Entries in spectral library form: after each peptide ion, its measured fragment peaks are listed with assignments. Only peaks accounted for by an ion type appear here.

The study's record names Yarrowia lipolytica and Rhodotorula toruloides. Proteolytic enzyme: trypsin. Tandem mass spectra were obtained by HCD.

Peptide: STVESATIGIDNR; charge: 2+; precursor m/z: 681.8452
1174.60:23% (y11)
1075.53:85% (y10)
1057.52:18% (y10-H2O)
946.49:100% (y9)
928.48:15% (y9-H2O)
859.45:45% (y8)
788.42:73% (y7)
771.39:5% (b8-H2O)
687.37:36% (y6)
658.30:11% (b7-H2O)
578.80:8% (y11-H2O 2+)
574.29:97% (y5)
557.25:10% (b6-H2O)
517.27:12% (y4)
464.74:8% (y9-H2O 2+)
417.20:14% (b4)
404.19:18% (y3)
399.18:8% (b4-H2O)
289.16:36% (y2)
288.15:6% (b3)
270.14:44% (b3-H2O)
229.12:14% (internal-VE)
201.12:13% (internal-TV)
189.09:17% (b2)
171.08:10% (b2-H2O)
161.09:6% (a2)
Estimated probability: 0.99

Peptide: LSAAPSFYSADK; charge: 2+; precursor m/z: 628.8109
1143.53:16% (y11)
1056.50:25% (y10)
985.46:19% (y9)
914.43:100% (y8)
896.41:5% (y8-H2O)
817.37:7% (y7)
730.34:5% (y6)
583.27:6% (y5)
582.25:2% (internal-PSFYS)
493.23:3% (y9 2+)
457.72:24% (y8 2+)
420.21:6% (y4)
343.20:8% (b4)
333.17:1% (y3)
332.16:2% (internal-PSF)
315.20:8% (a4)
272.16:12% (b3)
254.15:38% (b3-H2O)
230.11:6% (internal-SAA)
201.12:11% (b2)
185.09:3% (internal-PS)
183.11:10% (b2-H2O)
173.13:9% (a2)
159.08:3% (internal-SA)
131.08:2% (internal-SA-CO)
130.09:1% (y1-NH3)
Estimated probability: 0.99

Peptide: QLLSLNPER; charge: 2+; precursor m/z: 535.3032
828.46:67% (y7)
715.37:58% (y6)
628.34:20% (y5)
526.30:100% (parent-H2O 2+)
515.26:30% (y4)
425.24:7% (b4-NH3)
401.21:25% (y3)
355.23:9% (b3)
338.21:7% (b3-NH3)
242.15:12% (b2)
224.14:13% (b2-H2O)
214.15:22% (a2)
201.12:29% (internal-LS)
175.12:18% (y1)
173.13:29% (internal-LS-CO)
Estimated probability: 0.99